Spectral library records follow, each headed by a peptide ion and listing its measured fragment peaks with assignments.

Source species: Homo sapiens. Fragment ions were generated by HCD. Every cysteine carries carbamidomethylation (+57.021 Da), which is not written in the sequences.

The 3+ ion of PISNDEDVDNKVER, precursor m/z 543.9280
115.051 ... 3
129.102 ... 11
157.061 ... 4
167.046 ... 3
175.119 ... 36 <y1>
183.149 ... 100 <a2>
185.056 ... 5
187.108 ... 2
201.124 ... 4 <internal IS>
202.082 ... 12 <internal SN>
209.091 ... 3
211.144 ... 15 <b2>
226.118 ... 5
230.077 ... 4 <internal ND>
245.077 ... 4 <internal DE>
257.652 ... 4 <y4-NH3 2+>
298.175 ... 4 <b3>
300.082 ... 3
304.161 ... 28 <y2>
314.675 ... 11 <y5-NH3 2+>
317.109 ... 17 <internal SND>
323.187 ... 13 <y5 2+>
325.063 ... 3
360.103 ... 5 <internal DED>
380.700 ... 5 <y6 2+>
383.120 ... 3
403.230 ... 40 <y3>
411.113 ... 4
421.725 ... 3 <y7-NH3 2+>
430.236 ... 12 <y7 2+>
432.513 ... 9
432.573 ... 5
453.981 ... 3
464.962 ... 3
474.146 ... 4 <internal NDED>
474.948 ... 3
485.077 ... 3
487.747 ... 10 <y8 2+>
527.245 ... 4 <b5>
531.326 ... 13 <y4>
552.269 ... 8 <y9 2+>
561.177 ... 6
604.307 ... 3
609.782 ... 18 <y10 2+>
628.342 ... 10 <y5-NH3>
645.368 ... 45 <y5>
658.296 ... 4 <y11-NH3 2+>
667.307 ... 3
701.318 ... 4 <y12-H2O 2+>
701.809 ... 14 <y12-NH3 2+>
710.319 ... 61 <y12 2+>
742.383 ... 3 <y6-H2O>
743.369 ... 12 <y6-NH3>
760.392 ... 59 <y6>
766.860 ... 11 <y13 2+>
771.309 ... 10 <b7>
841.434 ... 4
844.437 ... 4
859.462 ... 25 <y7>
974.491 ... 32 <y8>
1086.521 ... 5
1103.524 ... 5 <y9>
1218.557 ... 9 <y10>
1592.362 ... 3
ID confidence: 0.99

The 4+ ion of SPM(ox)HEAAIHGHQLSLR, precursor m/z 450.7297
110.071 ... 87 <imm H>
120.081 ... 10
129.102 ... 14
136.076 ... 12
147.112 ... 13
157.097 ... 29 <a2>
167.093 ... 12 <internal HG-CO>
175.119 ... 44 <y1>
185.092 ... 15 <b2>
195.087 ... 28 <internal HG>
221.102 ... 14
245.095 ... 11 <internal PM(ox)>
267.109 ... 15 <internal HE>
288.203 ... 12 <y2>
299.686 ... 33 <y5-H2O 2+>
304.161 ... 31
316.510 ... 23 <y8 3+>
321.138 ... 11
375.234 ... 100 <y3>
377.221 ... 15 <y6 2+>
405.732 ... 36 <y7 2+>
408.716 ... 11
412.971 ... 21
413.221 ... 24
424.715 ... 12
424.965 ... 13
428.971 ... 41 <y15 4+>
429.223 ... 46 <y15 4+ M+1>
434.730 ... 15 <precursor-CH4SO 4+>
434.980 ... 19 <precursor-CH4SO 4+ M+1>
441.880 ... 11
465.749 ... 20 <y8-NH3 2+>
474.262 ... 96 <y8 2+>
488.319 ... 64 <y4>
490.263 ... 48 <y13 3+>
512.268 ... 14
517.943 ... 28
518.277 ... 31
522.201 ... 12
530.803 ... 17 <y9 2+>
539.277 ... 24 <y14 3+>
539.608 ... 28 <y14 3+ M+1>
550.297 ... 19
566.327 ... 20 <y10 2+>
571.625 ... 23 <y15 3+>
578.769 ... 19
592.277 ... 23
592.771 ... 21 <b11 2+>
593.262 ... 13
601.845 ... 21 <y11 2+>
616.378 ... 53 <y5>
627.796 ... 43
653.270 ... 12 <internal PM(ox)HEAA>
666.362 ... 27 <y12 2+>
669.265 ... 10 <b6>
676.301 ... 12 <b7-CH4SO>
702.341 ... 14
734.892 ... 17 <y13 2+>
735.393 ... 17 <y13 2+ M+1>
740.300 ... 29 <b7>
753.437 ... 26 <y6>
810.456 ... 50 <y7>
880.394 ... 11
951.428 ... 11
ID confidence: 0.99

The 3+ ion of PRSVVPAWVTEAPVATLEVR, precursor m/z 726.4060
130.065 ... 4
141.102 ... 3 <internal PA-CO>
159.091 ... 19 <imm W>
159.112 ... 7 <internal SV-CO>
169.097 ... 5 <internal PA>
169.133 ... 7 <internal VP-CO>
175.119 ... 4 <y1>
183.113 ... 2 <internal VT-H2O>
187.107 ... 9 <internal SV>
197.128 ... 5 <internal VP>
201.123 ... 2 <internal VT>
231.097 ... 6 <internal TE>
258.160 ... 2
268.165 ... 3 <internal VPA>
274.187 ... 8 <y2>
286.178 ... 2 <internal SVV>
302.134 ... 6 <internal TEA>
312.155 ... 2
355.175 ... 7 <internal PAW>
359.170 ... 5
369.192 ... 2
403.229 ... 3 <y3>
433.255 ... 6
442.762 ... 13 <y8 2+>
447.252 ... 16 <b8 2+>
454.246 ... 3 <internal VPAW>
458.238 ... 2 <internal AWVT>
478.284 ... 2 <y9 2+>
496.786 ... 8 <b9 2+>
497.782 ... 2
511.336 ... 2 <a5>
516.314 ... 3 <y4>
537.279 ... 3
538.304 ... 10 <b10-H2O 2+>
539.329 ... 18 <b5>
547.311 ... 5 <b10 2+>
597.819 ... 2
602.827 ... 6 <b11-H2O 2+>
611.829 ... 4 <b11 2+>
617.360 ... 10 <y5>
647.348 ... 3 <b12 2+>
679.424 ... 2 <a7>
688.400 ... 22 <y6>
707.418 ... 25 <b7>
759.367 ... 3
787.466 ... 8 <y7>
840.466 ... 2
863.509 ... 3
864.484 ... 2
865.502 ... 5 <a8>
867.500 ... 3
884.518 ... 100 <y8>
893.497 ... 27 <b8>
948.516 ... 2
955.556 ... 23 <y9>
964.571 ... 6 <a9>
992.566 ... 12 <b9>
1075.611 ... 2 <b10-H2O>
1084.596 ... 12 <y10>
1185.645 ... 19 <y11>
1222.657 ... 5 <b11>
1265.689 ... 2 <a12>
1284.714 ... 3 <y12>
1293.691 ... 6 <b12>
ID confidence: 0.99

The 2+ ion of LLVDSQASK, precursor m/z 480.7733
110.072 ... 11
111.483 ... 1
120.082 ... 5
129.103 ... 9 <y1-H2O>
130.087 ... 5 <y1-NH3>
136.076 ... 2
147.113 ... 6 <y1>
157.134 ... 2
159.077 ... 1 <internal AS>
169.098 ... 2
175.119 ... 6
177.103 ... 1
185.057 ... 1
185.129 ... 1
185.165 ... 5 <internal LV-CO>
187.109 ... 1 <internal VD-CO>
195.088 ... 1
197.129 ... 1
199.181 ... 100 <a2>
201.123 ... 1
213.161 ... 1 <internal LV>
215.103 ... 2 <internal VD>
215.142 ... 1
216.099 ... 6 <internal SQ>
216.135 ... 2 <y2-H2O>
227.176 ... 36 <b2>
234.145 ... 9 <y2>
269.126 ... 2 <internal SQA-H2O>
287.135 ... 3 <internal SQA>
302.134 ... 1 <internal VDS>
305.183 ... 11 <y3>
309.652 ... 1
313.116 ... 2 <internal DSQ-H2O>
331.125 ... 4 <internal DSQ>
360.191 ... 1
361.689 ... 1
368.195 ... 1
374.167 ... 1 <internal SQAS>
384.151 ... 1
389.808 ... 1
391.197 ... 1
398.241 ... 2
402.163 ... 7 <internal DSQA>
407.817 ... 1
412.182 ... 2
415.231 ... 2 <y4-H2O>
416.217 ... 2 <y4-NH3>
445.936 ... 4
464.966 ... 2
483.218 ... 1
501.229 ... 3
502.257 ... 2
516.272 ... 2
520.274 ... 40 <y5>
539.258 ... 5
570.252 ... 2
617.295 ... 2 <y6-H2O>
629.354 ... 1
635.301 ... 36 <y6>
716.358 ... 5 <y7-H2O>
734.237 ... 3
734.370 ... 65 <y7>
847.459 ... 8 <y8>
849.402 ... 1
ID confidence: 0.99

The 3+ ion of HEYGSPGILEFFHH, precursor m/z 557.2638
101.072 ... 10
102.055 ... 19 <imm E>
110.072 ... 75 <imm H>
117.489 ... 8
120.081 ... 100 <imm F>
129.102 ... 12
136.076 ... 29 <imm Y>
137.116 ... 11
155.081 ... 18 <internal PG>
155.127 ... 17
156.077 ... 34 <y1>
159.092 ... 9
159.113 ... 50
166.060 ... 9
173.093 ... 12
173.128 ... 7
185.165 ... 42
187.108 ... 12
199.180 ... 17
201.123 ... 17
213.159 ... 11
215.139 ... 15
229.118 ... 40
252.633 ... 8
258.053 ... 9
258.985 ... 8
267.109 ... 15 <b2>
275.126 ... 18 <y2-H2O>
285.135 ... 10 <internal FH>
288.436 ... 8
293.137 ... 17 <y2>
315.158 ... 13
331.685 ... 8
517.199 ... 29
561.238 ... 13
574.224 ... 33 <b5>
587.273 ... 11 <y4>
710.291 ... 12 <b7-H2O>
716.313 ... 14 <y5>
728.301 ... 75 <b7>
729.295 ... 36
753.382 ... 10
829.394 ... 31 <y6>
841.385 ... 19 <b8>
884.452 ... 12
900.450 ... 12
934.933 ... 9
999.497 ... 14 <y8>
1192.384 ... 11
ID confidence: 0.99

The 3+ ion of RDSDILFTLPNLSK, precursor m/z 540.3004
120.082 ... 57 <imm F>
129.103 ... 8 <y1-H2O>
130.087 ... 2 <y1-NH3>
133.087 ... 5
136.076 ... 6
147.113 ... 6 <y1>
159.092 ... 5
173.093 ... 2
187.145 ... 7 <internal TL-CO>
199.182 ... 7
212.104 ... 16 <internal PN>
215.139 ... 5 <internal TL>
217.108 ... 8
221.130 ... 5 <internal FT-CO>
231.114 ... 10 <internal FT-H2O>
233.166 ... 2
234.146 ... 6 <y2>
249.124 ... 7 <internal FT>
253.142 ... 14
263.126 ... 2
279.667 ... 6 <y5 2+>
300.063 ... 2
301.061 ... 6
309.169 ... 2
325.188 ... 14 <internal LPN>
341.221 ... 2
344.199 ... 2
347.230 ... 4 <y3>
350.686 ... 2 <b6 2+>
412.219 ... 6 <internal PNLS>
426.236 ... 2 <internal TLPN>
430.232 ... 2
433.209 ... 5
451.259 ... 2 <y8-H2O 2+>
453.186 ... 2
461.275 ... 8 <y4>
465.740 ... 2 <b8-H2O 2+>
474.197 ... 67 <b4>
474.743 ... 2 <b8 2+>
487.270 ... 4
508.286 ... 10
534.632 ... 2
535.264 ... 7
558.328 ... 100 <y5>
560.330 ... 5
587.282 ... 91 <b5>
671.412 ... 20 <y6>
672.367 ... 17 <a6>
680.378 ... 2
690.332 ... 4
700.366 ... 82 <b6>
768.435 ... 2
770.334 ... 4
772.459 ... 40 <y7>
819.443 ... 4 <a7>
847.435 ... 14 <b7>
901.521 ... 6 <y8-H2O>
904.463 ... 3
906.463 ... 2
919.531 ... 25 <y8>
921.518 ... 3
930.473 ... 19 <b8-H2O>
948.487 ... 8 <b8>
1061.566 ... 2 <b9>
ID confidence: 0.99